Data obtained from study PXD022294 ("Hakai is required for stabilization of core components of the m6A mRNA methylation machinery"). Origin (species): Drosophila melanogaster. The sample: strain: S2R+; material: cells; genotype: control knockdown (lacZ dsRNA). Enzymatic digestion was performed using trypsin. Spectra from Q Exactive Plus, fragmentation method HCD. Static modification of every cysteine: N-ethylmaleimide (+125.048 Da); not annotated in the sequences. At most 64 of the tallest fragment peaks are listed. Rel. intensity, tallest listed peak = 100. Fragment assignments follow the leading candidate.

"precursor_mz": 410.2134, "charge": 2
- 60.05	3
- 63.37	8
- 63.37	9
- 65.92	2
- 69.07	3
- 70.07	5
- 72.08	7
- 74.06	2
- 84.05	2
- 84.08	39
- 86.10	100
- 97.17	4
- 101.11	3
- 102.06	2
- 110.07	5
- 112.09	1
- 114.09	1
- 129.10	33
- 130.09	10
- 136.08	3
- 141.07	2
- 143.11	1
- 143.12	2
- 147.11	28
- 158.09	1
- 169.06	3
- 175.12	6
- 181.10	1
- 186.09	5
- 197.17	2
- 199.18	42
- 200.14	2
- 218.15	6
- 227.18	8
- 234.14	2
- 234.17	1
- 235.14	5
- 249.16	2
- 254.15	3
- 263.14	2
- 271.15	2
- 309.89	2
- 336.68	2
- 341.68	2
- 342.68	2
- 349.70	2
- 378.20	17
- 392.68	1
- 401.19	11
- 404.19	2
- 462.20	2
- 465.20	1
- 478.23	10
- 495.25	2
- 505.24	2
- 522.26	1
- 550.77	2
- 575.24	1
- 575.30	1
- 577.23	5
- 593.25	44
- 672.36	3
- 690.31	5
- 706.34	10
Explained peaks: {"imm. L/I": 86.10, "y5": 593.25, "a2": 199.18, "y6": 706.34, "y4": 478.23, "b2": 227.18, "y1": 175.12, "imm. S": 60.05, "imm. E": 102.06, "imm. E-H2O": 84.05, "imm. R-NH3": 112.09, "y5-H2O": 575.24, "y1-NH3": 158.09}
Ranking:
#1 IIDSSER (95%)
Mods: none; Molecular formula: C33H58N10O14; Monoisotopic mass: 818.4134 Da; Mass error: -1.4 ppm; Bond coverage: 4 of 6; Taxon: Drosophila melanogaster; Neutral mass: 818.412 Da; Residues whose order the peaks leave open: S4-E6